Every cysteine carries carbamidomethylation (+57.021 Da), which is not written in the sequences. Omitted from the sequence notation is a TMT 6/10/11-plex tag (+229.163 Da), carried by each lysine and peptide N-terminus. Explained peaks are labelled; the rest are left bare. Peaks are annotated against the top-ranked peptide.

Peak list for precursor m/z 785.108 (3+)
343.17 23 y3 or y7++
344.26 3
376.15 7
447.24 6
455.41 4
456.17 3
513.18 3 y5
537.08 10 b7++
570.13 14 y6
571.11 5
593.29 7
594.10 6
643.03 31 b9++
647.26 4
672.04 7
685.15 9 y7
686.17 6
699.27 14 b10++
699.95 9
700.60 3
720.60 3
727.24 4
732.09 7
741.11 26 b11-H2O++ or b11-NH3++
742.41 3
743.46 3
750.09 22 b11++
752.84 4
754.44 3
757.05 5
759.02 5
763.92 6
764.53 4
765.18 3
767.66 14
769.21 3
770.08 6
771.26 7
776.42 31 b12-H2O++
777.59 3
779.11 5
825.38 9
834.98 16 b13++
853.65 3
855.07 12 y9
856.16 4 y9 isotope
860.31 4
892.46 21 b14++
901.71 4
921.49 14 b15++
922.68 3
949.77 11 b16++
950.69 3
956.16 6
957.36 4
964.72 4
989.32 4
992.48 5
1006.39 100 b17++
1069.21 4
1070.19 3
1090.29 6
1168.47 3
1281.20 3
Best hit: EQTALHYLVLTAVDGGIPAR - 0.99
Chemical formula: C103[13C]4H174N27[15N]O31
Calculated mass: 2352.3004 Da
Explained intensity: 62%
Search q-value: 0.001
From protein: Protocadherin alpha C2 (Pcdhac2, Q91Y09)
Protein positions: 217-236
Measured neutral mass: 2352.302 Da
Residues whose order the peaks leave open: E1-Y7, L8-V9, A12-V13, P18-R20

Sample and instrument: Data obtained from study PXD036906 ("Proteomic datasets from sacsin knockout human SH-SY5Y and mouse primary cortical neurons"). Source organism: Mus musculus. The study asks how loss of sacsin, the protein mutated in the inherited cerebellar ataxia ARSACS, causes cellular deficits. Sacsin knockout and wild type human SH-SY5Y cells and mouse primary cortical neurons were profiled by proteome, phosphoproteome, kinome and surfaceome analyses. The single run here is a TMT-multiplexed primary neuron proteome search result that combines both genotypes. The enzyme used for digestion was trypsin. Peptides were fragmented with CID. MS2 resolution: low (0.5 m/z tolerance).